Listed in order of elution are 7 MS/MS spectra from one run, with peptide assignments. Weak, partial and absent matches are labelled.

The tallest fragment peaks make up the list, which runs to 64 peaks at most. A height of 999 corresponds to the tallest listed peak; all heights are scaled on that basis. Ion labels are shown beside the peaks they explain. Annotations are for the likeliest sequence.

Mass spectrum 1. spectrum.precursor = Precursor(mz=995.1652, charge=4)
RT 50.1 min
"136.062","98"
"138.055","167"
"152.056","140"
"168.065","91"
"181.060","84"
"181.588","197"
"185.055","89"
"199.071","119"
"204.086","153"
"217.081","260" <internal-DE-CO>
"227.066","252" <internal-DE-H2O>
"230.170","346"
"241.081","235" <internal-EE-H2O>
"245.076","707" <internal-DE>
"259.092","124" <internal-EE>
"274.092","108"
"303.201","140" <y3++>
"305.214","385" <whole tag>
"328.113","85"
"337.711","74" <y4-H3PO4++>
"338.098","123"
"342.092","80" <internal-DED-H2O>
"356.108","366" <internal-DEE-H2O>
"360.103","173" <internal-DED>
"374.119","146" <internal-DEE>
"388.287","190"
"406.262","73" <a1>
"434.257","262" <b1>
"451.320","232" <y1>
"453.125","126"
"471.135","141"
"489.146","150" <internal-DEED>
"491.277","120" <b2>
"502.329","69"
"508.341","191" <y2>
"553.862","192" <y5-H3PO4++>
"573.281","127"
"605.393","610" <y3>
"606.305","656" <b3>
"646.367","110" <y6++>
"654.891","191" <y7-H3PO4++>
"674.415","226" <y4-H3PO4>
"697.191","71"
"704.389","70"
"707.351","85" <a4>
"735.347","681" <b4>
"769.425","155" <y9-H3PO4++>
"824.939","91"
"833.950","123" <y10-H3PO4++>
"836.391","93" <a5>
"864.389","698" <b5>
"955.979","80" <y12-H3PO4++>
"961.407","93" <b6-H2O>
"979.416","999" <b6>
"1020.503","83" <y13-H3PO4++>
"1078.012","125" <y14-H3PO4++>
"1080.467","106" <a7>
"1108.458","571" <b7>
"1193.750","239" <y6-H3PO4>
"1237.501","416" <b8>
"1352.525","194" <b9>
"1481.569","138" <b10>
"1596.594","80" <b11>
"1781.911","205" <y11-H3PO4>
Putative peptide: (tmtpro)-EGDEEDEEDEDEDEEDENDDSK(tmtpro)S(ph)PGK(tmtpro) - 0.99
Error: -0.2 ppm; Residues whose order the peaks leave open: E12-D20, S21-S23

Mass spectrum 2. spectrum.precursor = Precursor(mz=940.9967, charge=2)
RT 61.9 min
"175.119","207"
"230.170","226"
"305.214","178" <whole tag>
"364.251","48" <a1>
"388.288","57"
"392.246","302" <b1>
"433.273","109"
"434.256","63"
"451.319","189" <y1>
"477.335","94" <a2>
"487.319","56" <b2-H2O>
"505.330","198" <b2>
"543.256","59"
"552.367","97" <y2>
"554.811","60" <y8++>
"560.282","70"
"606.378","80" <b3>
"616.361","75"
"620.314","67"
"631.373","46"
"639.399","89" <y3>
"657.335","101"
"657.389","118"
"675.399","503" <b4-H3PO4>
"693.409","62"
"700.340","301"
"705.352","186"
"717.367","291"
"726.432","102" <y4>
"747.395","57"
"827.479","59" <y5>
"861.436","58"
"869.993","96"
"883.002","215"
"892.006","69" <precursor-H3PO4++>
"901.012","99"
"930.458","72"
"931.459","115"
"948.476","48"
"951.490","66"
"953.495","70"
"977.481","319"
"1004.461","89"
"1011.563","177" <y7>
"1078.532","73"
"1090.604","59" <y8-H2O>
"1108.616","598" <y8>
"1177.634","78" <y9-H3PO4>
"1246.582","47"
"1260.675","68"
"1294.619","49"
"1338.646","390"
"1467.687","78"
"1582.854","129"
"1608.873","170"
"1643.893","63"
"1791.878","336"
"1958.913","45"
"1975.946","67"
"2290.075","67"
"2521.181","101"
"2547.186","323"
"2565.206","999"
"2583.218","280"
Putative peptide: (tmtpro)-SITS(ph)PPSTSSTK(tmtpro) - 0.99
Error: -0.0 ppm; Residues whose order the peaks leave open: P6-S7

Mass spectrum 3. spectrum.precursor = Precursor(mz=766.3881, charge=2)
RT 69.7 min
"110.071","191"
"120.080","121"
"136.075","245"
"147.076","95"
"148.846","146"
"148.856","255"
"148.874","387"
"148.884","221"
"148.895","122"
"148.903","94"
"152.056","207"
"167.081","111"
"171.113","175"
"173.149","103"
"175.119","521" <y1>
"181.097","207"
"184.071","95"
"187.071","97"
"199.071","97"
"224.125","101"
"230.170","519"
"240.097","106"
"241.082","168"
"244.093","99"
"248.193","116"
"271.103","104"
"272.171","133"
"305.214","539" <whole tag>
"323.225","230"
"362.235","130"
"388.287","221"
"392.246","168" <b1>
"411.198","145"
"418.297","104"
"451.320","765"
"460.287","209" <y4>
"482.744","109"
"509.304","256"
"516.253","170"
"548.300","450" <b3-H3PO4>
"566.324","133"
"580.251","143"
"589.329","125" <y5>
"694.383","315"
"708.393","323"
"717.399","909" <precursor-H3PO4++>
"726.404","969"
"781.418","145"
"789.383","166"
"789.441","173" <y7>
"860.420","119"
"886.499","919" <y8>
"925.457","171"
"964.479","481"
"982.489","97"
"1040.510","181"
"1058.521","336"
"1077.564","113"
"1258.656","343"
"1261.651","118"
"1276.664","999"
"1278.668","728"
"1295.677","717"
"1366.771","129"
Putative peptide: (tmtpro)-SSS(ph)PVTELTAR - 0.85; or (tmtpro)-SS(ph)SPVTELTAR - 0.15
Positional isomers that this scan does not fully resolve.
Error: +0.1 ppm; Residues whose order the peaks leave open: S2-S3, V5-T6, L8-A10

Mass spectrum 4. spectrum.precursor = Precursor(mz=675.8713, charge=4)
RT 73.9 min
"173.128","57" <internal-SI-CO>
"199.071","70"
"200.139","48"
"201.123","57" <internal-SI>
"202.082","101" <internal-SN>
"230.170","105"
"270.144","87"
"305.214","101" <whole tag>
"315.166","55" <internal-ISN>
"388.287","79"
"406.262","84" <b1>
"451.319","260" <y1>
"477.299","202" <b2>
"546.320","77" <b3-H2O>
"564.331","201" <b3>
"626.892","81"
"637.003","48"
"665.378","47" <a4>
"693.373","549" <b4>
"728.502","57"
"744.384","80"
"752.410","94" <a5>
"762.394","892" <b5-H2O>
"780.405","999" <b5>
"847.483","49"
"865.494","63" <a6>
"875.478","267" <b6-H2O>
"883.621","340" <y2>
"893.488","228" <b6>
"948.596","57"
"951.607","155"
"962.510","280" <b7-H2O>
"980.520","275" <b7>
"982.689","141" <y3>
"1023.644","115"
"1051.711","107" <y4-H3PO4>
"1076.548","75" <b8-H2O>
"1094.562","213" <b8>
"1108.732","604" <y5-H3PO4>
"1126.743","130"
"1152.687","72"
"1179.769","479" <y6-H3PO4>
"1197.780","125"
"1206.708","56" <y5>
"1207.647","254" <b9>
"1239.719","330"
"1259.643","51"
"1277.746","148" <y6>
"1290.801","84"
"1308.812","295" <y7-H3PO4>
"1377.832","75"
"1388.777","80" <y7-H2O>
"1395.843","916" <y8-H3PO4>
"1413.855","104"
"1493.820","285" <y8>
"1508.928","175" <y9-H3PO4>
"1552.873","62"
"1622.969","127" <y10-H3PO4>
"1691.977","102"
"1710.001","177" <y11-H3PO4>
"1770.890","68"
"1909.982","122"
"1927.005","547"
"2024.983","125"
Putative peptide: (tmtpro)-TASESISNLSEAGS(ph)VK(tmtpro)K(tmtpro) - 0.98
Error: -0.1 ppm; Residues whose order the peaks leave open: S10-E11, G13-S14

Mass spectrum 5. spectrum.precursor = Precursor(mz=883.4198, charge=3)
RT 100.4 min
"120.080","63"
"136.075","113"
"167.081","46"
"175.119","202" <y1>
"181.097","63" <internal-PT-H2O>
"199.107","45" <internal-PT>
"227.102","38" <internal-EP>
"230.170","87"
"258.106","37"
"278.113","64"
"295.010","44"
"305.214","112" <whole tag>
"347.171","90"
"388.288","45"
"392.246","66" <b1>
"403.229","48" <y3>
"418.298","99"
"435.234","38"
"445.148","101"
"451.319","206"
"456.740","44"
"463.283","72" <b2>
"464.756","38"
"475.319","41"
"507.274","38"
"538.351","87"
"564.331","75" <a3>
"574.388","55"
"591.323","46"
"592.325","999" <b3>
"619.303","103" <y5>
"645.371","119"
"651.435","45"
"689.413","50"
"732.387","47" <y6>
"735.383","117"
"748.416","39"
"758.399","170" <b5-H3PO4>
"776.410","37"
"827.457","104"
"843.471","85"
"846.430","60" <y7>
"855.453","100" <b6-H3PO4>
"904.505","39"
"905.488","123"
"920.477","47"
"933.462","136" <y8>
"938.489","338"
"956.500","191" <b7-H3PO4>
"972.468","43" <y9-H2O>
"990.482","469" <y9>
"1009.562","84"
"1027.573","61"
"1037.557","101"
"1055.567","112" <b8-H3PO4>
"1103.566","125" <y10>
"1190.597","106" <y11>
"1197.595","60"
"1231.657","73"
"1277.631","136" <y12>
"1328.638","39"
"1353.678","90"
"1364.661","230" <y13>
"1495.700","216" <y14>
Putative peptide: (tmtpro)-SAEPS(ph)PTVMSSSLGSNLSELDR - 0.55; or (tmtpro)-SAEPSPT(ph)VMSSSLGSNLSELDR - 0.40
Positional isomers that this scan does not fully resolve.

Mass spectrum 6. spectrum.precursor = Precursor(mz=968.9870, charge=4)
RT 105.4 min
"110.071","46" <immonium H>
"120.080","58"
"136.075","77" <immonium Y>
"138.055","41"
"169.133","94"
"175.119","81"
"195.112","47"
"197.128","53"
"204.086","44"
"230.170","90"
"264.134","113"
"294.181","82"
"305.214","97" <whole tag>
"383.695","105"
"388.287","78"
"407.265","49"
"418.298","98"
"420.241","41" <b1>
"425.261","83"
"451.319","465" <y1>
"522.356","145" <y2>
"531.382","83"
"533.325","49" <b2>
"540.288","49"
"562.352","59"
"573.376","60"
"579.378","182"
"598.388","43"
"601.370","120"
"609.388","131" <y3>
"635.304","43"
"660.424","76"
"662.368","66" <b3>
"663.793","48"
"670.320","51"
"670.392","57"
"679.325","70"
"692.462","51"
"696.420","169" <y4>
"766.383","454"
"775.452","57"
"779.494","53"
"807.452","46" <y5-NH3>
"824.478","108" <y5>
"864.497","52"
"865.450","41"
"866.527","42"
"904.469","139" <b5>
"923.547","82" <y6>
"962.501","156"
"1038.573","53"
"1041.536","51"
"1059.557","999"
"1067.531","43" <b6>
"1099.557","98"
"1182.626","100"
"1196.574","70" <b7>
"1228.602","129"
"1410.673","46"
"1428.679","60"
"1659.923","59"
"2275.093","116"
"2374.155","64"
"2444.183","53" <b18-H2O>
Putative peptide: (tmtpro)-DIENQYETQITQIEHEVSSSGQEVQSSAK(tmtpro) - 0.90
Error: -0.5 ppm; Residues whose order the peaks leave open: N4-Q5, T8-E23

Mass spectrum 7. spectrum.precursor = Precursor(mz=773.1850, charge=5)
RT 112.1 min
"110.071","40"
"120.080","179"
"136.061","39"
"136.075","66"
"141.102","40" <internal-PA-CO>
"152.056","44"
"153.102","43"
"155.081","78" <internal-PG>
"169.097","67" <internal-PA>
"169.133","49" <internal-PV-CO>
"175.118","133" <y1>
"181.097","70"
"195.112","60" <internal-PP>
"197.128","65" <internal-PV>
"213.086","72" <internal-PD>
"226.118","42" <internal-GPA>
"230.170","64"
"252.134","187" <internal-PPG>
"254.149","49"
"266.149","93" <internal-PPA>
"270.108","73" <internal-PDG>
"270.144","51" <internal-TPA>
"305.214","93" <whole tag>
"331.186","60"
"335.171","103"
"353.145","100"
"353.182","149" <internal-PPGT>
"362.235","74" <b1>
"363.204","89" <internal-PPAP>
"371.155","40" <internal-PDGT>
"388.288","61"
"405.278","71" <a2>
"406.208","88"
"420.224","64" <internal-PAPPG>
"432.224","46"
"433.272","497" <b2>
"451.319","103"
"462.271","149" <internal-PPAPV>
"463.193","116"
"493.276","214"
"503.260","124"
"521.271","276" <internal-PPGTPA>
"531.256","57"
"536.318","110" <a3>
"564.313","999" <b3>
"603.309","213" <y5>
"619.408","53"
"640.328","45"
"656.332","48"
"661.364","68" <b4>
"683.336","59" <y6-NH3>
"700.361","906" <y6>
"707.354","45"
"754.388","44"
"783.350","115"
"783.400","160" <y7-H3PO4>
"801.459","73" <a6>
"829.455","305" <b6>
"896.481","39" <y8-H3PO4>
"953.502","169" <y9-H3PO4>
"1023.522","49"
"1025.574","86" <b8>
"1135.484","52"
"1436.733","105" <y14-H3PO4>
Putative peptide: (tmtpro)-GAMPPAPVPPGTPAPPGPATMMPDGTLGLT(ph)PPTTER - 0.90
Error: +0.2 ppm; Residues whose order the peaks leave open: P5-A6, P7-V8, P9-T30, P32-E35

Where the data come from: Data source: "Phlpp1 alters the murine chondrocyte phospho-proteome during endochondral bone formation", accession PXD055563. Biological source: Mus musculus. Sample details: material: chondrocytes; extract: phosphopeptide enriched (Fe-NTA); fraction: 12. Protein cleavage by trypsin. The instrument in this experiment was Orbitrap Fusion Lumos.